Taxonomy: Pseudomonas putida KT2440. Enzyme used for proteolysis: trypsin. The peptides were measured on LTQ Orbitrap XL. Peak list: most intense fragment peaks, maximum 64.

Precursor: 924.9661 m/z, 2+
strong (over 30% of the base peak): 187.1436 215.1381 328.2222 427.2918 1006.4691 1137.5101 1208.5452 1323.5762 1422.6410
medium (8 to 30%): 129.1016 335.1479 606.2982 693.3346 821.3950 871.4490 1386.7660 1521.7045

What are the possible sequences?
1. TLIVVDAMGQQSGTIC[+57.0215]R (firm)

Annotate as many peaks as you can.
y2 +C[+57.0215]R = 335.1479, y5 +GTI = 606.2982, y6 +S = 693.3346, y7 +Q = 821.3950, y9 +GQ = 1006.4691, y10 +M = 1137.5101, y11 +A = 1208.5452, y12 +D = 1323.5762, y13 +V = 1422.6410, y14 +V = 1521.7045, b2 +TL = 215.1381, b3 +I = 328.2222, b4 +V = 427.2918, a2 = 187.1436

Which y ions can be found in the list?
y2, y5, y6, y7, y9, y10, y11, y12, y13 and y14.

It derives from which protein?
Sulfurtransferase (PP_5055, Q88CX5), residues 93 to 109.

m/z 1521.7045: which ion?
The peak at m/z 1521.7045 is assigned to y14, which represents the last 14 residues (VVDAMGQQSGTICR), charge 1+.